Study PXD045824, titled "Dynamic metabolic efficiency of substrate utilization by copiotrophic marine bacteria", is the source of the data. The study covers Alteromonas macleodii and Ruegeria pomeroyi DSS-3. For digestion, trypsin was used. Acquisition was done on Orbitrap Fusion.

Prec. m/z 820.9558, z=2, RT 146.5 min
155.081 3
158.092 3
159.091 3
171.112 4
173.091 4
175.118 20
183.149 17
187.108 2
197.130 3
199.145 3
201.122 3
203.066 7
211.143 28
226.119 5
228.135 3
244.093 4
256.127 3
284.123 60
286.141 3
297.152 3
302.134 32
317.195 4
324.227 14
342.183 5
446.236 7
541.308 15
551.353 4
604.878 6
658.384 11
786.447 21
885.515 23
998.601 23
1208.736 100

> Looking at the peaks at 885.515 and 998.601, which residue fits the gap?
Gap: 113.086 | Match: leucine or isoleucine (L/I) | Residue mass: 113.084

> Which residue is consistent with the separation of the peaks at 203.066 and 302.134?
The residue matching the gap of 99.068 is valine (V), residue mass 99.068.

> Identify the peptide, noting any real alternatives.
DSVMPLIVQVLEAAR
ID confidence: 0.99
Other possibilities: n/a

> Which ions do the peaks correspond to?
ion	m/z
y1-NH3	158.092
y1	175.118
int. PL-CO	183.149
int. SV	187.108
b2	203.066
int. PL	211.143
int. VQ	228.135
b3-H2O	284.123
b3	302.134
y3	317.195
int. PLI	324.227
int. MPL	342.183
y4	446.236
y5-H2O	541.308
int. PLIVQ	551.353
y11++	604.878
y6	658.384
y7	786.447
y8	885.515
y9	998.601
y11	1208.736

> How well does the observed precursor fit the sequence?
The m/z should be 820.9556 in theory, so the error is +0.2 ppm.

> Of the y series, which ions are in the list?
y1, y3, y4, y6, y7, y8, y9 and y11.

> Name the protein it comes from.
Transcriptional regulator, TetR family (SPO3406, Q5LN06, Ruegeria pomeroyi), residues 126 to 140.